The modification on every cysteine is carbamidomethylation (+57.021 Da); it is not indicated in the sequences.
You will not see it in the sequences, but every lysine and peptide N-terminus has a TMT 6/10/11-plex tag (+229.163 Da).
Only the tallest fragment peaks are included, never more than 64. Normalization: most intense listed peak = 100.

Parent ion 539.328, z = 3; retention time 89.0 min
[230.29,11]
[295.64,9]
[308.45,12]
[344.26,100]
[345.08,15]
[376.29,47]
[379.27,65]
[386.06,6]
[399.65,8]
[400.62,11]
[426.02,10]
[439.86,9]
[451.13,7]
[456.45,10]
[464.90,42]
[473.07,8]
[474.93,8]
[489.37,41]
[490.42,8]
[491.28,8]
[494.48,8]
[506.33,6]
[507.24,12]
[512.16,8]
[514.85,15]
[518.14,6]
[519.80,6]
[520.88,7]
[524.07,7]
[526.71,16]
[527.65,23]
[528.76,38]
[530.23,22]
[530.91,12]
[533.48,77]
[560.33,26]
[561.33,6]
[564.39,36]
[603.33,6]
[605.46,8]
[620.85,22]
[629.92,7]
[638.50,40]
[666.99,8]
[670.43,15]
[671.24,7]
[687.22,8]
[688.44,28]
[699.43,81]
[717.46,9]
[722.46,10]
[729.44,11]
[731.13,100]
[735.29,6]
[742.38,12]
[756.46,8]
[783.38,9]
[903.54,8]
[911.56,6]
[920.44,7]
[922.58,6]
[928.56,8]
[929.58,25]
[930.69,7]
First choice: RWDIQQALK
Probability: 99%
Elemental formula: C68[13C]8H124N18[15N]2O18
Share of listed intensity explained: 43%
Backbone bonds with an ion: 5 of 8
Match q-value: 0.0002
Source protein: U3 small nucleolar RNA-associated protein 13 (PAPYR_5919, A0ABQ8UGI1)
Protein positions: 535-543
Observed mass: 1614.962 Da
Order taken from the database: R1-D3, I4-Q5
Ion assignments:
ion	m/z
b3++	344.26
y1	376.29
b5++	464.90
y2	489.37
y2 iso1	490.42
b6-H2O++	519.80
b6++	528.76
p-H2O+++	533.48
y3	560.33
y3 iso1	561.33
b7++	564.39
b8++	620.85
b3	687.22
y4	688.44
b4-NH3	783.38
b5	928.56
y6	929.58
y6 iso1	930.69

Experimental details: Species sampled: Paratrimastix pyriformis. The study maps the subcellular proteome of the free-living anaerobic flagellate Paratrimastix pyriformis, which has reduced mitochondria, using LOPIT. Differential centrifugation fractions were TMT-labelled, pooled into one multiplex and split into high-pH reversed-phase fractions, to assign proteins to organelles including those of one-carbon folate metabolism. The sample: material: cells; tmt channels: differential centrifugation subcellular fractions (LOPIT). Digestion: trypsin. Measured on Orbitrap Fusion (CID). Low-resolution MS/MS; allow 0.5 m/z on fragment masses.